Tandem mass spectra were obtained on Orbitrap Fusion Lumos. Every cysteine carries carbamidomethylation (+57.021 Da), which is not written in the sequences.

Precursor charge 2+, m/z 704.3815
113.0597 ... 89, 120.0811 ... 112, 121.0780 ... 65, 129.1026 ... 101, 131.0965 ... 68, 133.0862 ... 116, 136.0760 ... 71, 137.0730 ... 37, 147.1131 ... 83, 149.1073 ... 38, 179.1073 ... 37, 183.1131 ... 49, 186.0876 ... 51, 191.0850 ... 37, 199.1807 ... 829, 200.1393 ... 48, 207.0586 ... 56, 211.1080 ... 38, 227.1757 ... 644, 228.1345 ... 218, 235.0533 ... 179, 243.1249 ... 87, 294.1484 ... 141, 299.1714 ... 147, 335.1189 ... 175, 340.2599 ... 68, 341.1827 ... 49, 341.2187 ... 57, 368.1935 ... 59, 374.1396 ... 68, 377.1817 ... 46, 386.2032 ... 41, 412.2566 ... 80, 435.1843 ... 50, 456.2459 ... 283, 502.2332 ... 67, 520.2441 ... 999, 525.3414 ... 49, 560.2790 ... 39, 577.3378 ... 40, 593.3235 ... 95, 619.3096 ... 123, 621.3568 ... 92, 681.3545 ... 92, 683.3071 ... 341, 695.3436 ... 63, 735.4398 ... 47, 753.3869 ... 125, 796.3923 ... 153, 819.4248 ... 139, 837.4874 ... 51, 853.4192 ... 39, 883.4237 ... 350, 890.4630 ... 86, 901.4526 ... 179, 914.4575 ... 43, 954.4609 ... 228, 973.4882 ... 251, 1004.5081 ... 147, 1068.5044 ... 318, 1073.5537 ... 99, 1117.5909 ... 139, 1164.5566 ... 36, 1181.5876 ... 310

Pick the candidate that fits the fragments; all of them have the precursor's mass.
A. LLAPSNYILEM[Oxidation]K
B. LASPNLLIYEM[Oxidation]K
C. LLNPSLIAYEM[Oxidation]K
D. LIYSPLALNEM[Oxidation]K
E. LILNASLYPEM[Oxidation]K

E
How many b and y ions does each candidate match? 4 for A, 2 for B, 5 for C, 4 for D and 12 for E.

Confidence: 0.99
Marked peaks: y1+ 147.1131 | y2+ 294.1484 | y4+ 520.2441 | y5+ 683.3071 | y6+ 796.3923 | y7+ 883.4237 | y8+ 954.4609 | y9+ 1068.5044 | y10+ 1181.5876 | b2+ 227.1757 | b3+ 340.2599 | b5+ 525.3414 | y1-H2O+ 129.1026 | y4-CH4SO+ 456.2459 | y4-H2O+ 502.2332 | y5-CH4SO+ 619.3096 | y7-CH4SO+ 819.4248 | y8-CH4SO+ 890.4630 | y9-CH4SO+ 1004.5081 | y10-CH4SO+ 1117.5909 | y10-NH3+ 1164.5566 | a2+ 199.1807 | internal-NA 186.0876 | internal-LN-CO 200.1393 | internal-LN 228.1345 | internal-LNA 299.1714 | internal-ILN 341.2187 | internal-PEM[Oxidation] 374.1396 | internal-LNAS 386.2032 | internal-ILNA 412.2566 | immonium Y 136.0760